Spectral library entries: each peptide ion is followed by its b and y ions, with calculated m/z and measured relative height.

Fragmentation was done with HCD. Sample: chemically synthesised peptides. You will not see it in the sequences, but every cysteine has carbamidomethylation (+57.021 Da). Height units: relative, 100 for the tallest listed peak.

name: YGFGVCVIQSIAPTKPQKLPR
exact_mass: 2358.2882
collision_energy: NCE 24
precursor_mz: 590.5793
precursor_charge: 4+
masses: [221.092, 272.172, 355.557, 368.160, 369.735, 379.236, 385.256, 416.931, 425.182, 433.782, 445.942, 484.306, 488.628, 524.250, 526.323, 532.832, 559.345, 568.351, 612.689, 624.893, 645.712, 664.719, 668.409, 684.281, 713.742, 732.438, 732.749, 738.462, 783.349, 788.980, 838.515, 866.557, 896.433, 918.530, 1024.492, 1064.657, 1111.524, 1135.695, 1224.608]
heights: [8, 1, 9, 3, 1, 8, 1, 1, 2, 1, 2, 1, 7, 13, 5, 88, 2, 100, 11, 27, 2, 12, 71, 9, 10, 49, 7, 5, 26, 10, 2, 1, 11, 3, 4, 1, 6, 1, 1]
assignment: ["b2", "y2", "y9+++", "b3", "y6++", "y10+++", "y3", "y11+++", "b4", "y7++", "y12+++", "y8++", "y13+++", "b5", "y14+++", "y9++", "y15+++", "y10++", "y16+++", "y11++", "y17+++", "y18+++", "y12++", "b6", "y19+++", "y13++", "y20+++", "y6", "b7", "y14++", "y15++", "y7", "b8", "y16++", "b9", "y9", "b10", "y10", "b11"]

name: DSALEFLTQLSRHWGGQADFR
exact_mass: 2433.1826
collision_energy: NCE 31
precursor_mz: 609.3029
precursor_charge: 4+
masses: [175.119, 203.066, 274.103, 322.187, 387.187, 508.251, 553.610, 640.327, 658.816, 683.341, 693.331, 715.358, 721.036, 744.715, 750.353, 829.911, 886.453, 959.987, 1024.508]
heights: [27, 33, 27, 100, 5, 5, 9, 33, 27, 42, 16, 29, 24, 18, 26, 62, 24, 31, 17]
assignment: ["y1", "b2", "b3", "y2", "b4", "y4", "y14+++", "y16+++", "y11++", "y17+++", "y6", "y12++", "y18+++", "y19+++", "y7", "y14++", "y15++", "y16++", "y17++"]

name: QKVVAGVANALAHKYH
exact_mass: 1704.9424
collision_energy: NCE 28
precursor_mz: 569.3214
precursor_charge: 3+
masses: [156.077, 257.161, 292.651, 319.140, 328.169, 356.229, 384.711, 420.230, 434.256, 447.235, 469.775, 477.251, 512.770, 526.335, 562.304, 584.294, 590.815, 626.333, 655.331, 675.867, 682.425, 725.402, 753.462, 768.415, 775.944, 789.449, 839.452, 867.505, 938.542, 953.495, 1024.532, 1180.622]
heights: [100, 6, 7, 12, 5, 22, 7, 9, 3, 12, 4, 12, 22, 3, 8, 25, 65, 100, 31, 78, 4, 76, 4, 18, 11, 4, 10, 3, 3, 7, 10, 3]
assignment: ["y1", "b2", "y4++", "y2", "y5++", "b3", "y6++", "y7++", "b9++", "y3", "b10++", "y8++", "y9++", "b5", "y10++", "y4", "y11++", "y12++", "y5", "y13++", "b7", "y14++", "b8", "y6", "b15++", "y15++", "y7", "b9", "b10", "y8", "y9", "y11"]

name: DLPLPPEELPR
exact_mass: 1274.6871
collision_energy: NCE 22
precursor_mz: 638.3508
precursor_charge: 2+
masses: [175.119, 229.118, 272.172, 326.171, 419.227, 439.255, 524.295, 536.308, 580.837, 740.394, 837.446, 950.531, 1047.583]
heights: [1, 7, 2, 24, 72, 18, 100, 2, 2, 5, 73, 4, 9]
assignment: ["y1", "b2", "y2", "b3", "y7++", "b4", "y9++", "b5", "y10++", "y6", "y7", "y8", "y9"]